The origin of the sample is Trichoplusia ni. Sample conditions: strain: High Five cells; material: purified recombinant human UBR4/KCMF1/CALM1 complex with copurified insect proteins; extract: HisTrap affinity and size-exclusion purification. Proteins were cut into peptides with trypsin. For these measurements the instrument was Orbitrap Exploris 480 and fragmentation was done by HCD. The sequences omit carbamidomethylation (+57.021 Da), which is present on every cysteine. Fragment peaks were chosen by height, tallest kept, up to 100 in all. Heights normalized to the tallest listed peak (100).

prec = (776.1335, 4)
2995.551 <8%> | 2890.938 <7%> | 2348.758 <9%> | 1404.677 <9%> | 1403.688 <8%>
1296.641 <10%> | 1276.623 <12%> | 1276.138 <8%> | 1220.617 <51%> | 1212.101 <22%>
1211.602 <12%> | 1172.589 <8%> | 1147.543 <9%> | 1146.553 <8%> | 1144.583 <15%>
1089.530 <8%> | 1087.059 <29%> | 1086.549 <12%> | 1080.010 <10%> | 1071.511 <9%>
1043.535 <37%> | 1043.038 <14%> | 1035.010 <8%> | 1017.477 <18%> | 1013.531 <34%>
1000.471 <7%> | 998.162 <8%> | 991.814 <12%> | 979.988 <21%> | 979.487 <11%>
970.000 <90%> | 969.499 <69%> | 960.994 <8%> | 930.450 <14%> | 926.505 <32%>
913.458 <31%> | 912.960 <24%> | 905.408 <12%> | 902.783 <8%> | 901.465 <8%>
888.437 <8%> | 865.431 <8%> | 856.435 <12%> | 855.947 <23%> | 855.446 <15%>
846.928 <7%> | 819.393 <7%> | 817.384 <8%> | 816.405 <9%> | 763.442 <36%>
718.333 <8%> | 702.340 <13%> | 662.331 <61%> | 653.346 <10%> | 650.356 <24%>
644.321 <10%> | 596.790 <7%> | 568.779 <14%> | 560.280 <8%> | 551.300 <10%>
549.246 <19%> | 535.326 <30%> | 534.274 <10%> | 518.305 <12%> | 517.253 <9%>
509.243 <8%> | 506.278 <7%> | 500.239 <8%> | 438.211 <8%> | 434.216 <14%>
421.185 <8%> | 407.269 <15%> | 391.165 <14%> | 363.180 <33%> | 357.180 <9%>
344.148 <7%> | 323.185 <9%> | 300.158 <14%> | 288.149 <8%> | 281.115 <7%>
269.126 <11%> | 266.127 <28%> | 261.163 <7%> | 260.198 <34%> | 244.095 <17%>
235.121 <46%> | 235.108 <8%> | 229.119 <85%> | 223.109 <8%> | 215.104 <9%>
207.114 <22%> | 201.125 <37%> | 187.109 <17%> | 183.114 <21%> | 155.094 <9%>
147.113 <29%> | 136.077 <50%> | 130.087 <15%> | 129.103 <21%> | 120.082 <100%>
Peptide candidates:
1. LDAPHQPGNSFLDRPPSQMSYLDQFLK | very high
Formula: C139H209N37O42S; Theoretical neutral mass: 3100.5077 Da; Precursor error: -0.9 ppm; Cleavages seen: 19 of 26; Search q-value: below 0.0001; From protein: non-specific serine/threonine protein kinase (LOC113507599, A0A7E5WZD4); Protein's organism: Trichoplusia ni; Residues whose order the peaks leave open: L1-D2, P4-H5, P7-G8, R14-Q18
Peak labels:
* 120.082 = imm. F
* 129.103 = y1-H2O
* 130.087 = y1-NH3
* 136.077 = imm. Y
* 147.113 = y1
* 201.125 = a2
* 207.114 = internal-SF-CO
* 229.119 = b2
* 235.108 = internal-SF
* 235.121 = internal-PH
* 244.095 = internal-DQ
* 260.198 = y2
* 261.163 = internal-FL
* 266.127 = internal-HQ
* 269.126 = internal-PGN
* 300.158 = b3
* 357.180 = internal-LDQ
* 363.180 = internal-PHQ
* 391.165 = internal-DQF
* 407.269 = y3
* 421.185 = internal-DAPH
* 434.216 = internal-APHQ
* 500.239 = b10-H2O++
* 506.278 = a5
* 509.243 = b10++
* 517.253 = internal-PHQPG
* 518.305 = y4-NH3
* 534.274 = b5
* 535.326 = y4
* 644.321 = b6-H2O
* 650.356 = y5
* 662.331 = b6
* 763.442 = y6
* 816.405 = b8
* 846.928 = y14-NH3++
* 855.446 = y14++
* 855.947 = y14++ iso1
* 912.960 = y15++
* 913.458 = y15++ iso1
* 926.505 = y7
* 930.450 = b9
* 960.994 = y16-NH3++
* 969.499 = y16++
* 970.000 = y16++ iso1
* 979.487 = b18++
* 979.988 = b18++ iso1
* 1000.471 = b10-NH3
* 1013.531 = y8
* 1017.477 = b10
* 1043.038 = y17++
* 1080.010 = b20-NH3++
* 1086.549 = y18++
* 1087.059 = y18++ iso1
* 1144.583 = y9
* 1146.553 = b11-H2O
* 1211.602 = y21-H2O++
* 1212.101 = y21-NH3++
* 1220.617 = y21++
* 1276.138 = y22-NH3++